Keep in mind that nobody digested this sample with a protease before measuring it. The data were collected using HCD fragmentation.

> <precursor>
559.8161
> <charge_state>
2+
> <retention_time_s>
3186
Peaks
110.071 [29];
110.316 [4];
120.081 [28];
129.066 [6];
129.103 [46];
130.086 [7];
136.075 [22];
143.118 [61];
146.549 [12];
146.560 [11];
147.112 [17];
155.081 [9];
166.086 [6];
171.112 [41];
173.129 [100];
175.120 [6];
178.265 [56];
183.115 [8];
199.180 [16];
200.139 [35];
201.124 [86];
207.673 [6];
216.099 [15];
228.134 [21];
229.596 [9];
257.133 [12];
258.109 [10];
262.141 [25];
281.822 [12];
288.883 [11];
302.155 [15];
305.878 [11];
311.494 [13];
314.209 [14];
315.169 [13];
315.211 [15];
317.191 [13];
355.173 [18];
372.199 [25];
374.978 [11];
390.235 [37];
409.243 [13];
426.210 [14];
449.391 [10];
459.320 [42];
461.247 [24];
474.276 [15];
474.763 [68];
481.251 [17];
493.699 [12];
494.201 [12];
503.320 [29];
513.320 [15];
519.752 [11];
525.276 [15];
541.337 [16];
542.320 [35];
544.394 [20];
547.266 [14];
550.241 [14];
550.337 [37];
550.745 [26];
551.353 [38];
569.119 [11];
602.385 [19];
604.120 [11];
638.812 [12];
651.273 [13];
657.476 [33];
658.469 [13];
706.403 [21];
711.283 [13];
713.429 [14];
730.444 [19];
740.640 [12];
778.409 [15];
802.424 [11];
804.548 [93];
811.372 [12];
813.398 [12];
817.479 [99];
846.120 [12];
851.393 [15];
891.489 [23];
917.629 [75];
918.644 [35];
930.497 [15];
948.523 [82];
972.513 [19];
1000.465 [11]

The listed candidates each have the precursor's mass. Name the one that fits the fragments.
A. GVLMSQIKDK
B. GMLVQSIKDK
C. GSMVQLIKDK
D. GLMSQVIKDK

Candidate D, GLMSQVIKDK. b and y ions matched: 5 for A, 8 for B, 5 for C and 13 for D.

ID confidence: near certain
Interpreted peaks: y_1-H2O (129.10); y_1-NH3 (130.09); a_2 (143.12); y_1 (147.11); b_2 (171.11); y_2 (262.14); b_3 (302.16); internal SQV (315.17); y_3 (390.24); y_7++ (409.24); y_8++ (474.76); y_4 (503.32); y_5 (602.39); y_6-NH3 (713.43); y_6 (730.44); y_7 (817.48); y_8-H2O (930.50); y_8 (948.52); b_9 (972.51)